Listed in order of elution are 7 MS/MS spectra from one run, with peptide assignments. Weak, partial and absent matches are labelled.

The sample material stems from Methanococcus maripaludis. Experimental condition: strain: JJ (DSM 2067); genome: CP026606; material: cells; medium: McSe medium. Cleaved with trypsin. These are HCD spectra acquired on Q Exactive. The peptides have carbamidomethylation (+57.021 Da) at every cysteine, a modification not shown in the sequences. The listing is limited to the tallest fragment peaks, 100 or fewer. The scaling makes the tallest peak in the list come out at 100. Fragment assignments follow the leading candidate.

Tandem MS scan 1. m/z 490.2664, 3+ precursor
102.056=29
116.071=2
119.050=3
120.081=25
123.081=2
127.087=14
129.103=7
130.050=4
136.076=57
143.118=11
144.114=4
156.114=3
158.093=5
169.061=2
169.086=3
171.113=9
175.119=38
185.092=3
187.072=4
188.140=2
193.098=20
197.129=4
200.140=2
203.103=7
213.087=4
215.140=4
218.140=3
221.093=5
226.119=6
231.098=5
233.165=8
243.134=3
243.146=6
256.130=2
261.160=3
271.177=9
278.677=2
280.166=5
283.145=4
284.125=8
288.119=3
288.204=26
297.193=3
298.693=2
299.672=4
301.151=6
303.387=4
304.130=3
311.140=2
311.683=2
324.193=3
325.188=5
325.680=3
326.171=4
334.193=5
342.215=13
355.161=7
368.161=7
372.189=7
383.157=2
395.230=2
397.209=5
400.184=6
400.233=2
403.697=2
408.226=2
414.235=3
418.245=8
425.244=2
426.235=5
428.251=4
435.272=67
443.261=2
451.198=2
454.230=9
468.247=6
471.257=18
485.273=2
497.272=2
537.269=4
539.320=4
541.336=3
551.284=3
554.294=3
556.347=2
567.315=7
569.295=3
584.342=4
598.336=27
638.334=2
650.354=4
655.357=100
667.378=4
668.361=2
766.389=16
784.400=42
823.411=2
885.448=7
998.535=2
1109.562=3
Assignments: 102.056 [E immonium]; 120.081 [F immonium]; 136.076 [Y immonium]; 143.118 [a2]; 158.093 [y1-NH3]; 169.061 [internal EG-H2O]; 171.113 [b2]; 175.119 [y1]; 187.072 [internal EG]; 193.098 [internal GY-CO]; 197.129 [internal LT-H2O]; 203.103 [internal TE-CO]; 213.087 [internal TE-H2O]; 215.140 [internal LT]; 218.140 [y3++]; 221.093 [internal GY]; 231.098 [internal TE]; 233.165 [internal FI-CO]; 243.134 [internal EL]; 243.146 [internal AK[+43.0058]]; 261.160 [internal FI]; 271.177 [y2-NH3]; 283.145 [internal YF-CO]; 288.119 [internal TEG]; 288.204 [y2]; 299.672 [y4++]; 301.151 [internal K[+43.0058]E]; 311.140 [internal YF]; 325.188 [b3-NH3]; 334.193 [b6-H2O++]; 342.215 [b3]; 368.161 [internal GYF]; 372.189 [internal AK[+43.0058]E]; 414.235 [internal K[+43.0058]EL]; 418.245 [y3-NH3]; 435.272 [y3]; 443.261 [a4]; 454.230 [b4-NH3]; 471.257 [b4]; 485.273 [internal AK[+43.0058]EL]; 556.347 [a5]; 567.315 [b5-NH3]; 584.342 [b5]; 598.336 [y4]; 638.334 [y5-NH3]; 655.357 [y5]; 667.378 [b6-H2O]; 668.361 [b6-NH3]; 766.389 [y6-H2O]; 784.400 [y6]; 885.448 [y7]; 998.535 [y8]; 1109.562 [y9-H2O]
Hits:
  VAK[+43.0058]ELTEGYFIR 90%

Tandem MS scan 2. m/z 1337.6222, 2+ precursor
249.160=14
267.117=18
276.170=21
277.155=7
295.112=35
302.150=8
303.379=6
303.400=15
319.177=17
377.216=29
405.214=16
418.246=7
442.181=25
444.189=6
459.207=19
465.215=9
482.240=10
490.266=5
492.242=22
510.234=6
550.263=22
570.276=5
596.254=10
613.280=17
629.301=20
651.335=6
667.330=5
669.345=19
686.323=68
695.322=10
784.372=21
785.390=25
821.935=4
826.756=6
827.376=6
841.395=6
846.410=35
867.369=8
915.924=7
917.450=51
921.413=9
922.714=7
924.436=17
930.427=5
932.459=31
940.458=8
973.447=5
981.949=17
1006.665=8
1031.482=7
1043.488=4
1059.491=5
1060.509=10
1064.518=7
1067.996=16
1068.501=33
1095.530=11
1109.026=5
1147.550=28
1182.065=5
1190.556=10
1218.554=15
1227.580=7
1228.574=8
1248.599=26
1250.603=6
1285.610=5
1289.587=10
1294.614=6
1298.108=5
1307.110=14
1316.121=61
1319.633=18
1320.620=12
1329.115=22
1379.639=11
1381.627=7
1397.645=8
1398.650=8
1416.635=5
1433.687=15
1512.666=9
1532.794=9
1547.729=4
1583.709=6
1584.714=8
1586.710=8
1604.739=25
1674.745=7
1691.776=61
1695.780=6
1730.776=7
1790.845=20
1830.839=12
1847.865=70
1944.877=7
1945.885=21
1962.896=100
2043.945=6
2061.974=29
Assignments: 267.117 [a2]; 276.170 [y2]; 295.112 [b2]; 319.177 [internal FK[+43.0058]]; 377.216 [y3]; 418.246 [internal FK[+43.0058]V]; 442.181 [b3]; 482.240 [internal YFK[+43.0058]]; 492.242 [y4]; 596.254 [b4-NH3]; 613.280 [b4]; 629.301 [y5]; 686.323 [y6]; 695.322 [b5-NH3]; 785.390 [y7]; 827.376 [b6]; 867.369 [b7-NH3]; 915.924 [y18-NH3++]; 924.436 [y18++]; 932.459 [y8]; 981.949 [y19++]; 1031.482 [y20++]; 1043.488 [y9-NH3]; 1060.509 [y9]; 1147.550 [y10]; 1182.065 [y22-NH3++]; 1248.599 [y11]; 1319.633 [y12]; 1329.115 [precursor-NH3++]; 1433.687 [y13]; 1547.729 [y14]; 1604.739 [y15]; 1674.745 [y16-NH3]; 1691.776 [y16]; 1790.845 [y17]; 1830.839 [y18-NH3]; 1847.865 [y18]; 1944.877 [y19-H2O]; 1962.896 [y19]; 2043.945 [y20-H2O]; 2061.974 [y20]
Hits:
  MYFK[+43.0058]VDGVSGNNATSQFVGHDTTR 90%

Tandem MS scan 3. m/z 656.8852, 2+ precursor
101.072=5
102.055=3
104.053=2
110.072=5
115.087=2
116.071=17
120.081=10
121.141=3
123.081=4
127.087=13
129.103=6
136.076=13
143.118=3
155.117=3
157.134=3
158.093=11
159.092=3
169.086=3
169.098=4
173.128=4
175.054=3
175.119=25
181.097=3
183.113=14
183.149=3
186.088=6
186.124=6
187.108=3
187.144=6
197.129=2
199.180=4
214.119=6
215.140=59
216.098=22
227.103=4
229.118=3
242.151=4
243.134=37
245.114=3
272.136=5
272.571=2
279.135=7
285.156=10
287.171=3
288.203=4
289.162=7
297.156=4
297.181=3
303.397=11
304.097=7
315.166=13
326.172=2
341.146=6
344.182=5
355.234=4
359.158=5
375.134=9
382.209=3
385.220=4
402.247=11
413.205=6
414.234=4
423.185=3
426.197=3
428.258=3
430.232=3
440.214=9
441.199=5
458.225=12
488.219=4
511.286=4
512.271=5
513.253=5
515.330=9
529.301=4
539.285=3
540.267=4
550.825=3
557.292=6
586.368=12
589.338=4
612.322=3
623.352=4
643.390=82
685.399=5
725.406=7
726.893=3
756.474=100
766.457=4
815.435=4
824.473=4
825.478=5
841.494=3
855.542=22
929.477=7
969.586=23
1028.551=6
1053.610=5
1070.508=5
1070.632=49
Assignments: 158.093 [y1-NH3]; 175.119 [y1]; 186.124 [internal NV-CO]; 214.119 [internal NV]; 215.140 [a2]; 216.098 [internal TN]; 227.103 [internal E[+14.0157]T-H2O]; 242.151 [internal LGA]; 243.134 [b2]; 245.114 [internal E[+14.0157]T]; 272.136 [y2-NH3]; 289.162 [y2]; 297.156 [internal TNV-H2O]; 315.166 [internal TNV]; 326.172 [b3-H2O]; 341.146 [internal E[+14.0157]TN-H2O]; 344.182 [b3]; 355.234 [internal LGAI]; 359.158 [internal E[+14.0157]TN]; 385.220 [y3-NH3]; 402.247 [y3]; 430.232 [a4]; 440.214 [b4-H2O]; 441.199 [b4-NH3]; 458.225 [b4]; 515.330 [y4]; 529.301 [a5]; 539.285 [b5-H2O]; 540.267 [b5-NH3]; 557.292 [b5]; 586.368 [y5]; 643.390 [y6]; 756.474 [y7]; 855.542 [y8]; 969.586 [y9]; 1053.610 [y10-NH3]; 1070.632 [y10]
Hits:
  VE[+14.0157]TNVLGAIINR 90%

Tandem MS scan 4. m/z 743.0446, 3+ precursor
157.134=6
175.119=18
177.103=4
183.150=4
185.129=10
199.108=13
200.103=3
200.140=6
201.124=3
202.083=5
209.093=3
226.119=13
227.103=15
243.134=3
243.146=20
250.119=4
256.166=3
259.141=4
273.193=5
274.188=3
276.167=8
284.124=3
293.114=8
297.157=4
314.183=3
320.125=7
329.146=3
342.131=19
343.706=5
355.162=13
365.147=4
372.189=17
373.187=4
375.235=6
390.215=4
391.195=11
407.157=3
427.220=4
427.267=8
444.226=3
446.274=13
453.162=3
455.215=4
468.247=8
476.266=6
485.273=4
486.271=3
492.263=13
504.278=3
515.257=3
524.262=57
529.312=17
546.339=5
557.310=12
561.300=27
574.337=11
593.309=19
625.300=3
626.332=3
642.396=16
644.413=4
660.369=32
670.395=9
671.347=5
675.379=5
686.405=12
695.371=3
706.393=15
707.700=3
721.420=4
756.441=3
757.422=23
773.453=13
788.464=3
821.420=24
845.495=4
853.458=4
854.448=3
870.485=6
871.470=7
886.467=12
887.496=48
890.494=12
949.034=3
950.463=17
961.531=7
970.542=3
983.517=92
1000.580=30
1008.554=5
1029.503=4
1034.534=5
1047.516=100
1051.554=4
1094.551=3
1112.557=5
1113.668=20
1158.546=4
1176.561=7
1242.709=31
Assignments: nothing assigned
Hits: no peptide assigned

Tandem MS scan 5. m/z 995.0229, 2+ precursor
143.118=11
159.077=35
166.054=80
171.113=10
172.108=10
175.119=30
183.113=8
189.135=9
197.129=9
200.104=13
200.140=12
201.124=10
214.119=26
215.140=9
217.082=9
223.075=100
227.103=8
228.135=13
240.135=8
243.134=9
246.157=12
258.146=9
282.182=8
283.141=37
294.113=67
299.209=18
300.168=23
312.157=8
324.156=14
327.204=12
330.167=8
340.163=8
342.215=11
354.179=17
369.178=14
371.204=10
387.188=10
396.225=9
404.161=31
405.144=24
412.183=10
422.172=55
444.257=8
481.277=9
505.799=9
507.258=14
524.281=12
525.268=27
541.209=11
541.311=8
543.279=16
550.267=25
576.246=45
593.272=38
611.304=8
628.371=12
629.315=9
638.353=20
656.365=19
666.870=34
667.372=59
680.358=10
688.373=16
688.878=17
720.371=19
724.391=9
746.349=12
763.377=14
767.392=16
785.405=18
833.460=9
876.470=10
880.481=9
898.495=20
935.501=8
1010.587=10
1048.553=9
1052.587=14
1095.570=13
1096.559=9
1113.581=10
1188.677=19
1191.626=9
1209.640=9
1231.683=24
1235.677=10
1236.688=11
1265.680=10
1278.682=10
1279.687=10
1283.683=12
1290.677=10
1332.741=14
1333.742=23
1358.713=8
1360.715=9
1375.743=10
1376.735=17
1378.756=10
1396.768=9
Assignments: 143.118 [internal GL-CO]; 159.077 [y2-CH4SO]; 166.054 [y1]; 171.113 [internal GL]; 172.108 [internal QA-CO]; 183.113 [internal LS-H2O]; 197.129 [internal TL-H2O]; 200.104 [internal QA]; 200.140 [internal LN-CO]; 201.124 [internal LS]; 214.119 [b3]; 215.140 [internal TL]; 217.082 [internal SE]; 223.075 [y2]; 228.135 [internal LN]; 240.135 [internal GLS-H2O]; 243.134 [internal EI]; 258.146 [internal GLS]; 294.113 [y3]; 299.209 [a4]; 300.168 [internal K[+43.0058]Q]; 312.157 [internal LSE-H2O]; 327.204 [b4]; 330.167 [internal LSE]; 342.215 [internal GIK[+43.0058]]; 371.204 [internal K[+43.0058]QA]; 387.188 [internal GLSE]; 396.225 [b5-H2O]; 404.161 [y4-H2O]; 405.144 [y4-NH3]; 422.172 [y4]; 525.268 [b6-H2O]; 543.279 [b6]; 576.246 [y5-NH3]; 593.272 [y5]; 628.371 [a7]; 638.353 [b7-H2O]; 656.365 [b7]; 746.349 [y7-NH3]; 763.377 [y7]; 767.392 [b8-H2O]; 785.405 [b8]; 876.470 [y8]; 880.481 [b9-H2O]; 898.495 [b9]; 1095.570 [b11-H2O]; 1096.559 [b11-NH3]; 1113.581 [b11]; 1209.640 [b12-NH3]; 1265.680 [b13-H2O]; 1283.683 [b13]; 1378.756 [b14-H2O]; 1396.768 [b14]
Hits:
  GVGLSEIELNTLGIK[+43.0058]QAGM[+15.9949] 90%

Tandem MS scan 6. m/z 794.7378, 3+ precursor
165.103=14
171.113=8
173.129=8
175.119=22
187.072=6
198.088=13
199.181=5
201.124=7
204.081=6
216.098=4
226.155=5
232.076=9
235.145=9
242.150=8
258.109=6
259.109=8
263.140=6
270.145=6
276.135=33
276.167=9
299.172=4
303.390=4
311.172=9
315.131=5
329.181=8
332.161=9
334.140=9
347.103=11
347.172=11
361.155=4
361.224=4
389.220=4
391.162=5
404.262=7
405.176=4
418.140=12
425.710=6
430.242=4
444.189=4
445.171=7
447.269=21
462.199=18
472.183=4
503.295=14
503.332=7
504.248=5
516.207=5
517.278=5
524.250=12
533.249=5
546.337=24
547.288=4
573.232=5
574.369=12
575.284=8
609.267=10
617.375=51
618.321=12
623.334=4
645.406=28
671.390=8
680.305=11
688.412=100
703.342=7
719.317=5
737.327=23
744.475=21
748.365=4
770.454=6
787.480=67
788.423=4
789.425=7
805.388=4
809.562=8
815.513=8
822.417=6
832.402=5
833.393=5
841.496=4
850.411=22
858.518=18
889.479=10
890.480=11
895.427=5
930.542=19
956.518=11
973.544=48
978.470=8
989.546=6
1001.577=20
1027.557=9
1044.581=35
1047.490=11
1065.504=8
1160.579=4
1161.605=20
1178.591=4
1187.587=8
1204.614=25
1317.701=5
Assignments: 171.113 [internal GI]; 173.129 [internal SL-CO]; 175.119 [y1]; 187.072 [internal AD]; 198.088 [internal QS-H2O]; 201.124 [internal SL]; 204.081 [internal CA-CO]; 216.098 [internal QS]; 232.076 [internal CA]; 242.150 [internal IQ]; 258.109 [internal ADA]; 259.109 [b2-NH3]; 276.135 [b2]; 276.167 [y2]; 299.172 [internal GIQ]; 311.172 [internal IQS-H2O]; 315.131 [internal QAD]; 329.181 [internal IQS]; 334.140 [internal ADF]; 347.103 [internal CAD]; 347.172 [b3]; 361.155 [internal SLC]; 389.220 [internal FAGI]; 391.162 [internal DFAG]; 405.176 [internal ADFA]; 418.140 [internal CADA]; 430.242 [y3-NH3]; 444.189 [b4-H2O]; 445.171 [b4-NH3]; 447.269 [y3]; 462.199 [b4]; 546.337 [y4]; 609.267 [b5]; 617.375 [y5]; 671.390 [y6-NH3]; 680.305 [b6]; 688.412 [y6]; 719.317 [b7-H2O]; 737.327 [b7]; 770.454 [y7-NH3]; 787.480 [y7]; 822.417 [a8]; 832.402 [b8-H2O]; 833.393 [b8-NH3]; 841.496 [y8-NH3]; 850.411 [b8]; 858.518 [y8]; 956.518 [y9-NH3]; 973.544 [y9]; 978.470 [b9]; 1027.557 [y10-NH3]; 1044.581 [y10]; 1047.490 [b10-H2O]; 1065.504 [b10]; 1160.579 [b11-H2O]; 1178.591 [b11]; 1187.587 [y11-NH3]; 1204.614 [y11]; 1317.701 [y12]
Hits:
  FQADFAGIQSLCADAVAAVK[+43.0058]TR 90%

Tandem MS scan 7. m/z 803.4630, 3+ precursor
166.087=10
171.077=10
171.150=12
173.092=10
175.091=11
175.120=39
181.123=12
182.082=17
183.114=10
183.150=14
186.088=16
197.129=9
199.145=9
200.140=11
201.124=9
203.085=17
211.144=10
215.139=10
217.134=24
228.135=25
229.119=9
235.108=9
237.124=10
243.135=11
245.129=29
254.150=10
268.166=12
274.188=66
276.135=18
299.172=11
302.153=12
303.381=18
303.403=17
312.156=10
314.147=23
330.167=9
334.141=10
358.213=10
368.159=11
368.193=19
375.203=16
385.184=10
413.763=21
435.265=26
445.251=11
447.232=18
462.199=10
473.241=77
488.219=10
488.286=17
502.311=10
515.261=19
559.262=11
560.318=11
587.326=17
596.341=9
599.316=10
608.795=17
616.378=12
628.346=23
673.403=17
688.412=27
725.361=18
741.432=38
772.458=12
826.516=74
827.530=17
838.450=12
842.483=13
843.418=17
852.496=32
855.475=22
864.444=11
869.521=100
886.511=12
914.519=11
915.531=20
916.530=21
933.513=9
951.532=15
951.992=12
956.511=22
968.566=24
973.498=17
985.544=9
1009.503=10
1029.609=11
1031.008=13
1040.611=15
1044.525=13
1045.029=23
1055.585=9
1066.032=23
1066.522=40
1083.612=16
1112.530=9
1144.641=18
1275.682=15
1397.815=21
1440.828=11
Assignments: 175.120 [y1]; 200.140 [a2]; 228.135 [b2]; 254.150 [internal PGV]; 274.188 [y2]; 312.156 [internal DVP]; 358.213 [internal IPF]; 368.193 [internal NPGV]; 375.203 [internal NFI]; 435.265 [y7++]; 473.241 [internal PFID]; 488.286 [y4]; 515.261 [internal PGVNF]; 596.341 [internal PIK[+43.0058]VD]; 628.346 [internal PGVNFI]; 725.361 [b7-NH3]; 838.450 [b8-NH3]; 852.496 [y7-NH3]; 855.475 [b8]; 869.521 [y7]; 951.532 [b9-NH3]; 968.566 [b9]; 1083.612 [y9]; 1440.828 [y12]
Hits:
  LNPGVNFIIPFIDVPIK[+43.0058]VDVR 40%